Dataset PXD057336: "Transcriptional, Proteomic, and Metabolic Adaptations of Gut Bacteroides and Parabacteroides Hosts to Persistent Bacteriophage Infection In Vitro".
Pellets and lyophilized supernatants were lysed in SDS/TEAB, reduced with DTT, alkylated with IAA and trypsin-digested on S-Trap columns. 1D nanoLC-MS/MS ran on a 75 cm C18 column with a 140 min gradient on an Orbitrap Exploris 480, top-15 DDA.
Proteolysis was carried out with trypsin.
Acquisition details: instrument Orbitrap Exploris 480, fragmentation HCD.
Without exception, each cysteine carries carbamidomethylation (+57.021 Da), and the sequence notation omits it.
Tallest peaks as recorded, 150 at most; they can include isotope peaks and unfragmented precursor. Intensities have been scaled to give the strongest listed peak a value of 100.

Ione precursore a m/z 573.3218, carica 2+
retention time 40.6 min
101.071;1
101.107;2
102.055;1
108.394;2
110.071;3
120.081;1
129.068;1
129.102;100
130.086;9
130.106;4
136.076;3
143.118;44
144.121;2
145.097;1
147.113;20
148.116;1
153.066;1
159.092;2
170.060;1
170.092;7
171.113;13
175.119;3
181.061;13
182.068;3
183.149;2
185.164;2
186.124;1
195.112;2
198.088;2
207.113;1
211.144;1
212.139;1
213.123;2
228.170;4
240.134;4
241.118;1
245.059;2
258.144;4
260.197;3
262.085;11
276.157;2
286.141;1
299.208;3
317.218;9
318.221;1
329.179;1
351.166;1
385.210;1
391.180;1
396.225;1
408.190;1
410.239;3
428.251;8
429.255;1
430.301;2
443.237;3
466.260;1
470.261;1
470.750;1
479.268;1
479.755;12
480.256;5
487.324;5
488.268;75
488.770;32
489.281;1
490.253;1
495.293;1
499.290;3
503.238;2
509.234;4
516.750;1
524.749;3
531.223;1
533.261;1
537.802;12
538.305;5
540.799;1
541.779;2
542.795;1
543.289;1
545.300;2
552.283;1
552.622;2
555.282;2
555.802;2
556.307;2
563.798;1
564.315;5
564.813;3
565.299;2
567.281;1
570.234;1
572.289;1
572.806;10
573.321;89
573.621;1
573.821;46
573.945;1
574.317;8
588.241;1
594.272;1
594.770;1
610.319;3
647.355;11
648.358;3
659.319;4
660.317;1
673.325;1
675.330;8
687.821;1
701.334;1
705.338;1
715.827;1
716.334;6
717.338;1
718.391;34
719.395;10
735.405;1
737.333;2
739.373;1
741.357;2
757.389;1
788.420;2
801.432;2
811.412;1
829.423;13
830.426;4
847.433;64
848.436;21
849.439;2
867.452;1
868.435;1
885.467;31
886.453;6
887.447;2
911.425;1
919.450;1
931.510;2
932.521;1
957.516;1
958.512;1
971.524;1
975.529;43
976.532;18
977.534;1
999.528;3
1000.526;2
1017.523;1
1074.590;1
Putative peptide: AVKEACGLGLK
Confidence: almost certain
Runners-up: none found
Calculated monoisotopic mass: 1144.6274 Da; Intensity explained: 79%; Neutral mass: 1144.629 Da
Ions assigned: 147.113 y1, 260.197 y2, 317.218 y3, 430.301 y4, 487.324 y5, 647.355 y6, 718.391 y7, 847.433 y8, 975.529 y9, 488.268 y9++, 1074.590 y10, 537.802 y10++, 171.113 b2, 299.208 b3, 428.251 b4, 499.290 b5, 659.319 b6, 716.334 b7, 829.423 b8, 886.453 b9, 999.528 b10, 129.102 y1-H2O, 130.086 y1-NH3, 957.516 y9-H2O, 479.268 y9-H2O++, 479.755 y9-NH3++, 410.239 b4-H2O, 811.412 b8-H2O, 868.435 b9-H2O, 143.118 a2, 801.432 a8, 564.315 prec-H2O++, 573.321 prec++, 228.170 internal VK, 240.134 internal KE-H2O, 258.144 internal KE, 329.179 internal KEA, 101.107 imm K, 102.055 imm E, 130.106 y1-H2O isotope, 144.121 a2 isotope, 148.116 y1 isotope, 318.221 y3 isotope, 429.255 b4 isotope, 480.256 y9-NH3++ isotope, 488.770 y9++ isotope, 538.305 y10++ isotope, 564.813 prec-H2O++ isotope, 573.821 prec++ isotope, 574.317 prec++ 2nd isotope, 648.358 y6 isotope, 660.317 b6 isotope, 717.338 b7 isotope, 719.395 y7 isotope, 830.426 b8 isotope, 848.436 y8 isotope, 849.439 y8 2nd isotope, 958.512 y9-H2O isotope, 976.532 y9 isotope, 977.534 y9 2nd isotope, 1000.526 b10 isotope
Probably mixed in: NM[+15.9949]PIGQVDEK (2+, m/z 573.78): 262.085 b2, 276.157 y2, 391.180 y3, 490.253 y4, 675.330 y6, 788.420 y7, 885.467 y8